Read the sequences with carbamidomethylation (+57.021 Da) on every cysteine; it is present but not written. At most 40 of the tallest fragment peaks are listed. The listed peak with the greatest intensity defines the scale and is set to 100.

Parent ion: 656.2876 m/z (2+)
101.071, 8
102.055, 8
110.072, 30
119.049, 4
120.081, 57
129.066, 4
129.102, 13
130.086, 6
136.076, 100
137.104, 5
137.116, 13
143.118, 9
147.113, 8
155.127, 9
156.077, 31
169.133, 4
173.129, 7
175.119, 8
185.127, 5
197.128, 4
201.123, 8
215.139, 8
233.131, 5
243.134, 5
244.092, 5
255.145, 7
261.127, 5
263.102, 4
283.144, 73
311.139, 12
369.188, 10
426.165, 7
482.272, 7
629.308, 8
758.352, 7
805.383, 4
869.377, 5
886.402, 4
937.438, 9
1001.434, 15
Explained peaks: 156.077 -> y_1 | 255.145 -> y_2 | 369.188 -> y_3 | 482.272 -> y_4 | 629.308 -> y_5 | 758.352 -> y_6 | 886.402 -> y_7 | 1001.434 -> y_8 | 311.139 -> b_2 | 426.165 -> b_3 | 869.377 -> y_7-NH3 | 937.438 -> y_8-CH4SO | 283.144 -> a_2 | 233.131 -> internal M[+15.9949]L-CO | 244.092 -> internal DQ | 261.127 -> internal M[+15.9949]L | 263.102 -> internal FD | 101.071 -> imm. Q | 102.055 -> imm. E | 110.072 -> imm. H | 120.081 -> imm. F | 136.076 -> imm. Y
Candidate sequences: {"YFDQEM[+15.9949]LNVH": "near certain"}
Molecular formula: C58H82N14O19S
Precursor mass error: +0.4 ppm
Residues whose order the peaks leave open: Y1-F2

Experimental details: organism=Homo sapiens. The technique used to fragment the peptides was HCD.